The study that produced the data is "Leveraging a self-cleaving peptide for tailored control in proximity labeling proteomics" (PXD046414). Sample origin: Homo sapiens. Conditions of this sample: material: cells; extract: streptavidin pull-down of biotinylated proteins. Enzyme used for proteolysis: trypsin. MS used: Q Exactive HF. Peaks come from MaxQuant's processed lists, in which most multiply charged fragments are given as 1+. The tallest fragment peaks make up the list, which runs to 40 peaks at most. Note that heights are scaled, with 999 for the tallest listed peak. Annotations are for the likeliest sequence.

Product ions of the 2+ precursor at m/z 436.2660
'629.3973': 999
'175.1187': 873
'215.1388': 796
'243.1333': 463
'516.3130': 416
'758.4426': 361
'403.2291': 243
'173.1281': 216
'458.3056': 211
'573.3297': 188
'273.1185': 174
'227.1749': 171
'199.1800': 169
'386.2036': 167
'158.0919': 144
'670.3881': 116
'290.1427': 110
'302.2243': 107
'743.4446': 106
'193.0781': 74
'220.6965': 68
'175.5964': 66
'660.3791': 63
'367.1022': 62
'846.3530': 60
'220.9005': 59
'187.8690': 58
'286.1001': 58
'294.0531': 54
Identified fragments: 158.0919 is y1-NH3, 175.1187 is y1, 199.1800 is int(LL-CO), 215.1388 is a2, 227.1749 is int(LL), 243.1333 is b2, 273.1185 is y2-NH3, 290.1427 is y2, 386.2036 is y3-NH3, 403.2291 is y3, 516.3130 is y4, 629.3973 is y5, 758.4426 is y6
What it could be: {"LELLLDR": "confident"}
PTMs: none | Formula: C39H70N10O12 | Share of listed intensity explained: 76% | Bond coverage: 6 of 6 | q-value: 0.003 | Neutral mass: 870.517 Da | Order taken from the database: none